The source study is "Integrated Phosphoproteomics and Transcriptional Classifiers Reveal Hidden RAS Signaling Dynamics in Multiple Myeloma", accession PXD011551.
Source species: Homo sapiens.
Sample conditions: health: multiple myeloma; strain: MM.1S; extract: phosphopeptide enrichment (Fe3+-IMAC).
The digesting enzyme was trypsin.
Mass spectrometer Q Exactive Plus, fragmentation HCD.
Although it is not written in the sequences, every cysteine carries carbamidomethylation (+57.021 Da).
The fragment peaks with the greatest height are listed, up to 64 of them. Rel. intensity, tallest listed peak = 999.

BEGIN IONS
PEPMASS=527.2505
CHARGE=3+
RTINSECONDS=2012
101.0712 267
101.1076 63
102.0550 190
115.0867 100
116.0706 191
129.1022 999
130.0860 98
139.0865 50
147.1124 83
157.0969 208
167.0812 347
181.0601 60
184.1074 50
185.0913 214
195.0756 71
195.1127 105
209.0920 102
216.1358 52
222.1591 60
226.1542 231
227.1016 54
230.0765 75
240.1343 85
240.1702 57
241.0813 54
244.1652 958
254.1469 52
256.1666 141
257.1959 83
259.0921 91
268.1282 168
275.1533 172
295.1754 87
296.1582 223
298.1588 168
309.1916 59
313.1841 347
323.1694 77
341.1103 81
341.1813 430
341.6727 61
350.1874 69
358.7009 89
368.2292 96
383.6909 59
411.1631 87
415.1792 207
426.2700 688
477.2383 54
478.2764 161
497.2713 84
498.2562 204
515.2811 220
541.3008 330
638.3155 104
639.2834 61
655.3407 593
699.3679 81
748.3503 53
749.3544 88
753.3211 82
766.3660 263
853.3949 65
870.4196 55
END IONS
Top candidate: KKEEPSQNDIS[Phospho]PK
Posterior probability: 0.99
Formula: C63H107N18O27P
Theoretical neutral mass: 1578.7291 Da
Order taken from the database: P5-S6, N8-I10
Marked peaks:
m/z 101.0712: imm. Q
m/z 101.1076: a1+
m/z 102.0550: imm. E
m/z 129.1022: b2++
m/z 130.0860: y1-NH3+
m/z 147.1124: y1+
m/z 157.0969: y3-H3PO4++
m/z 167.0812: internal-PS-H2O
m/z 185.0913: internal-PS
m/z 209.0920: internal-EP-H2O
m/z 226.1542: y2-H2O+
m/z 227.1016: internal-EP
m/z 230.0765: internal-ND
m/z 240.1702: b2-NH3+
m/z 241.0813: internal-EE-H2O
m/z 244.1652: y2+
m/z 257.1959: b2+
m/z 259.0921: internal-EE
m/z 298.1588: b5-NH3++
m/z 313.1841: y3-H3PO4+
m/z 341.1813: b6-H2O++
m/z 341.6727: b6-NH3++
m/z 350.1874: b6++
m/z 368.2292: b3-H2O+
m/z 411.1631: y3+
m/z 426.2700: y4-H3PO4+
m/z 497.2713: b4-H2O+
m/z 498.2562: b4-NH3+
m/z 515.2811: b4+
m/z 541.3008: y5-H3PO4+
m/z 655.3407: y6-H3PO4+
m/z 699.3679: b6+
m/z 753.3211: y6+